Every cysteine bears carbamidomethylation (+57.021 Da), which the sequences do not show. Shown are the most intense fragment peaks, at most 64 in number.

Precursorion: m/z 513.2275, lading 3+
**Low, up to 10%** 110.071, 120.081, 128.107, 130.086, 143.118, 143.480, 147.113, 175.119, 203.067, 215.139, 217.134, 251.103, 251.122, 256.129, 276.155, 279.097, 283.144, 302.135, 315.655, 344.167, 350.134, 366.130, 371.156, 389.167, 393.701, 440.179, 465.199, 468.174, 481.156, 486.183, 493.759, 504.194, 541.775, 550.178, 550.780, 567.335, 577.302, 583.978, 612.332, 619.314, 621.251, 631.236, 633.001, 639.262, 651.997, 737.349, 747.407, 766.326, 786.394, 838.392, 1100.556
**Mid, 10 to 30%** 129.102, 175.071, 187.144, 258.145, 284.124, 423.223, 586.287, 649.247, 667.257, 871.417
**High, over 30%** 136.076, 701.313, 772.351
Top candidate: DSVSDYVADYFEK, very strong
PTMs: none
Chemical formula: C69H96N14O26
Source protein: Condensin complex subunit 1 (dpy-28, Q9U2M1)
Residues: 122-134
Protein's organism: Caenorhabditis elegans
Precursor neutral mass: 1536.661 Da
Order not shown by the fragments: D1-S2
Fragment assignments: 147.11: y1, 276.16: y2, 423.22: y3, 586.29: y4, 701.31: y5, 772.35: y6, 871.42: y7, 203.07: b2, 302.14: b3, 389.17: b4, 504.19: b5, 667.26: b6, 766.33: b7, 129.10: y1-H2O, 130.09: y1-NH3, 258.15: y2-H2O, 284.12: b3-H2O, 371.16: b4-H2O, 486.18: b5-H2O, 649.25: b6-H2O, 175.07: a2, 639.26: a6, 251.10: DY-CO internal, 279.10: DY internal, 350.13: ADY internal, 366.13: SDY internal, 440.18: YFE internal, 465.20: VSDY internal, 120.08: imm F, 136.08: imm Y

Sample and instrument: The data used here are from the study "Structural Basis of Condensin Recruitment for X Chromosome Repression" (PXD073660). The sample was prepared from Caenorhabditis elegans. Recorded for this sample: treatment: BS3 cross-linking; dose: 0.5 mM BS3; extract: in-gel trypsin digest of cross-linked bands. The enzyme used for digestion was trypsin. Instrument: Orbitrap Ascend.